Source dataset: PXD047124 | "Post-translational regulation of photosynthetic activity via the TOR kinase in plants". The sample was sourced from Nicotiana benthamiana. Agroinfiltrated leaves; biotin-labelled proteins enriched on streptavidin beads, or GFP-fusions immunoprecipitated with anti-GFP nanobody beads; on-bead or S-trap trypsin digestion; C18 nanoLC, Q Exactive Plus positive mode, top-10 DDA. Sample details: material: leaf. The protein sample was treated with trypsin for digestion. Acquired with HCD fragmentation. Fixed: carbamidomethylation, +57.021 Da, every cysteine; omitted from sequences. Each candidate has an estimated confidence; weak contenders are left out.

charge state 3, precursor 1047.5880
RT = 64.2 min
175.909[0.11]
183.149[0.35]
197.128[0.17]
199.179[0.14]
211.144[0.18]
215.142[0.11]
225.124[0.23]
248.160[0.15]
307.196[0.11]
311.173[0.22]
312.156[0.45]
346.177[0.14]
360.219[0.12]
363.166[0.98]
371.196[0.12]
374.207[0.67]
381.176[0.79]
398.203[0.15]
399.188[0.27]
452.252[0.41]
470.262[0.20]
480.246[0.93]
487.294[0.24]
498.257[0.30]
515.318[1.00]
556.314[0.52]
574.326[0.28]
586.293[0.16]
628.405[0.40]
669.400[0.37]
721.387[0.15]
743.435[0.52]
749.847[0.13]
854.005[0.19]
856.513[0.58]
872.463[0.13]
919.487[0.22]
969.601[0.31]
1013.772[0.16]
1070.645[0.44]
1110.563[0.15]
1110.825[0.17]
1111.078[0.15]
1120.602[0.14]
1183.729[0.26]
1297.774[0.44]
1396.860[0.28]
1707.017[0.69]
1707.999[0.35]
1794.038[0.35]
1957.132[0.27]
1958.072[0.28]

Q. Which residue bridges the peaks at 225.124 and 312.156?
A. Peak-to-peak difference 87.032; matches serine (S), residue mass 87.032.

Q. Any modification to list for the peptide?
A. Yes, as follows: cyclisation to pyroglutamate on the N-terminus.

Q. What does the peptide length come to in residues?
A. The peptide is 29 residues long.

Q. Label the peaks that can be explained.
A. 248.160 y2, 515.318 y5, 628.405 y6, 743.435 y7, 856.513 y8, 969.601 y9, 1070.645 y10, 1183.729 y11, 1297.774 y12, 1707.017 y16, 854.005 y16++, 1794.038 y17, 225.124 b2, 312.156 b3, 399.188 b4, 498.257 b5, 381.176 b4-H2O, 480.246 b5-H2O, 197.128 a2, 371.196 a4, 470.262 a5, 183.149 internal-PI-CO, 211.144 internal-PI, 311.173 internal-PNV, 374.207 internal-PIY, 398.203 internal-SPNV, 487.294 internal-PIYL, 574.326 internal-PIYLS

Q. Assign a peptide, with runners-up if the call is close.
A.
#1 (-17.03)-QISSVPIYLSIYSPNVVNLTLIDLPGLTK (99%)

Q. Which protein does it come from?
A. Dynamin-related protein 5A (LOC104214162, A0A1U7V1G4, Nicotiana sylvestris), residues 119 to 147; it is shared, with other genes numbering 4.

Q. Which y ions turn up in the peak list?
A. y2, y5, y6, y7, y8, y9, y10, y11, y12, y16 and y17.

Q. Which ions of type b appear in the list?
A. b2, b3, b4 and b5.